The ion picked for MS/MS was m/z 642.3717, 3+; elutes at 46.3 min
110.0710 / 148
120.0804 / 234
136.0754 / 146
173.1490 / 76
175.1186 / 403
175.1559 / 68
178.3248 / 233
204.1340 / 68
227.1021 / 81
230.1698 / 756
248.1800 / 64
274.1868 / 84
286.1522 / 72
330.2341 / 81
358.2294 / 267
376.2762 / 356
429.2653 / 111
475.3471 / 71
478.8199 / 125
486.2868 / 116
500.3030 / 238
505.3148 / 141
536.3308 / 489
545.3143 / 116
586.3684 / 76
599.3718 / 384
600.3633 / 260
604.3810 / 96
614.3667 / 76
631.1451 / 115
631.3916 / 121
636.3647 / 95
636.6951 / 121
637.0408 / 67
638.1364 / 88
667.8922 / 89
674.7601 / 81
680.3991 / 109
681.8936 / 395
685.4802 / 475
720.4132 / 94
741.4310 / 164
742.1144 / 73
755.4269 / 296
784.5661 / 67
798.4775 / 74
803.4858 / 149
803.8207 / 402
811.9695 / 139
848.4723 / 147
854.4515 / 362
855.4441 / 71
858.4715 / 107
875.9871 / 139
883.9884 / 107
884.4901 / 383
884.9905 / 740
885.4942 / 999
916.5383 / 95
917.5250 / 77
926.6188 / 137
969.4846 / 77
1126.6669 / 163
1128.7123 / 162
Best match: [TMT6plex]-QQLK[TMT6plex]DQYFLQR, 99%
PTMs: a TMT 6/10/11-plex tag on the N-terminus and a TMT 6/10/11-plex tag on K4; Formula: C82[13C]8H143N21[15N]2O23; Matched intensity: 40%; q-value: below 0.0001; From protein: Serine/threonine-protein kinase 10 (STK10, O94804); Organism: Homo sapiens
Fragment annotation: 120.0804 is imm(F), 136.0754 is imm(Y), 175.1186 is y1, 230.1698 is whole tag, 286.1522 is y2-NH3, 330.2341 is a1, 358.2294 is b1, 478.8199 is b4²⁺, 486.2868 is b2, 536.3308 is b5²⁺, 599.3718 is b3, 600.3633 is b6²⁺, 636.3647 is p-H2O³⁺, 636.6951 is p-NH3³⁺, 681.8936 is b7²⁺, 720.4132 is y9²⁺, 755.4269 is b8²⁺, 811.9695 is b9²⁺, 854.4515 is y6, 969.4846 is y7

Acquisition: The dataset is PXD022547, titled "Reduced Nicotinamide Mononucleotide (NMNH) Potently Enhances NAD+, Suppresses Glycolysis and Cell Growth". Species: Homo sapiens. Sample details: material: cultured cells. Proteins were digested with trypsin. The instrument was Orbitrap Fusion Lumos, and the fragmentation method was HCD.